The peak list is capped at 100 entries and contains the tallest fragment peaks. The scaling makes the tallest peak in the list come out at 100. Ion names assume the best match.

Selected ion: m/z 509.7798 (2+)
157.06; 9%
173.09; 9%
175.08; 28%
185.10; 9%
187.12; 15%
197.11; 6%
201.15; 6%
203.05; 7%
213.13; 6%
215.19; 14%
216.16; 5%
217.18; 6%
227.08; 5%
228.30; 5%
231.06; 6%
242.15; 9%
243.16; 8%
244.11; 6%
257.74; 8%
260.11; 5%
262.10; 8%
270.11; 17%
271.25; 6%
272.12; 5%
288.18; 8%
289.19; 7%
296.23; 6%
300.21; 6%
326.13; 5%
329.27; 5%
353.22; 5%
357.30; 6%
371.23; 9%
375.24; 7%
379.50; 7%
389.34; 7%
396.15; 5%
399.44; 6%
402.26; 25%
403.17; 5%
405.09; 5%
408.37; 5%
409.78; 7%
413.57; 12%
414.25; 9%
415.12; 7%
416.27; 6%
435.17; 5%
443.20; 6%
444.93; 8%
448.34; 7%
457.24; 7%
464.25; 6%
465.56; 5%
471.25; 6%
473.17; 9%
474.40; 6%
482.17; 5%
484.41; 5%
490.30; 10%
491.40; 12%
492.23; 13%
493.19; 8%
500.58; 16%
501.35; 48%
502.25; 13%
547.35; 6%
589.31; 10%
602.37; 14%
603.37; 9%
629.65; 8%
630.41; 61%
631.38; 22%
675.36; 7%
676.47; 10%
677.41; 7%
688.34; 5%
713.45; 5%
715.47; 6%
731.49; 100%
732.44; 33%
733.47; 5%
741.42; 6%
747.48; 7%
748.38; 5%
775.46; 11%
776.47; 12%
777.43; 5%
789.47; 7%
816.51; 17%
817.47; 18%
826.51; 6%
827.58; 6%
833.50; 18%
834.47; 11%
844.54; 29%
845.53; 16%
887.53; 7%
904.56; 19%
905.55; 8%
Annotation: 289.19 y2; 402.26 y3; 501.35 y4; 630.41 y5; 731.49 y6; 844.54 y7; 288.18 b3; 389.34 b4; 157.06 b2-H2O; 270.11 b3-H2O; 371.23 b4-H2O; 260.11 a3; 490.30 a5; 589.31 a6; 816.51 a8; 175.08 b2 or y1; 403.17 y3 M+1; 502.25 y4 M+1; 631.38 y5 M+1; 732.44 y6 M+1; 845.53 y7 M+1
What it could be:
1. SSLTEVINR - 99%
Modified residues: none
Formula: C42H75N13O16
Explained intensity: 44%
Residues the ladder does not order: N8-R9

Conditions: The sample: organism: enrichment culture (Acetobacterium wieringae and Comamonas sp.); material: cells; medium: H2/bicarbonate minimal medium; treatment: no isoprene; time: 10 days. Proteins were subjected to digestion with trypsin. Instrument and fragmentation method: Orbitrap Fusion Lumos, HCD. The fragment scans are low resolution (about ±0.5 m/z).